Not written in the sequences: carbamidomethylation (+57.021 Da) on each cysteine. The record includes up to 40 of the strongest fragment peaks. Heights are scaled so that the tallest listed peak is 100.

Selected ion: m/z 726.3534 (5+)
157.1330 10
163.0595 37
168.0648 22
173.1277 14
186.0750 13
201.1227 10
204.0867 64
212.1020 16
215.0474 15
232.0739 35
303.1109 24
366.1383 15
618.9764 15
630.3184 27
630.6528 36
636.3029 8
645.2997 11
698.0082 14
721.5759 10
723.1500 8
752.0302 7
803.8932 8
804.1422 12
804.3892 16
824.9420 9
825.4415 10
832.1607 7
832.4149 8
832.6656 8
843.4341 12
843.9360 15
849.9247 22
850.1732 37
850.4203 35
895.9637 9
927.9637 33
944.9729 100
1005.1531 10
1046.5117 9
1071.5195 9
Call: ACALSIEESCRPGDKVPPIKPNAGEESVM[Oxidation]NLDK, low
Neutral mass: 3626.731 Da
What each peak is:
157.1330 10 ?
163.0595 37 ?
168.0648 22 ?
173.1277 14 ?
186.0750 13 ?
201.1227 10 ?
204.0867 64 ?
212.1020 16 ?
215.0474 15 ?
232.0739 35 b2
303.1109 24 b3
366.1383 15 ?
618.9764 15 y17(3+)
630.3184 27 ?
630.6528 36 ?
636.3029 8 y5
645.2997 11 ?
698.0082 14 ?
721.5759 10 ?
723.1500 8 ?
752.0302 7 ?
803.8932 8 ?
804.1422 12 ?
804.3892 16 y7-H2O
824.9420 9 ?
825.4415 10 ?
832.1607 7 ?
832.4149 8 ?
832.6656 8 ?
843.4341 12 ?
843.9360 15 ?
849.9247 22 ?
850.1732 37 ?
850.4203 35 ?
895.9637 9 y17-CH4SO(2+)
927.9637 33 y17(2+)
944.9729 100 ?
1005.1531 10 ?
1046.5117 9 ?
1071.5195 9 y29(3+)

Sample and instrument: The protein sample was treated with trypsin for digestion. Precursor fragmentation: HCD.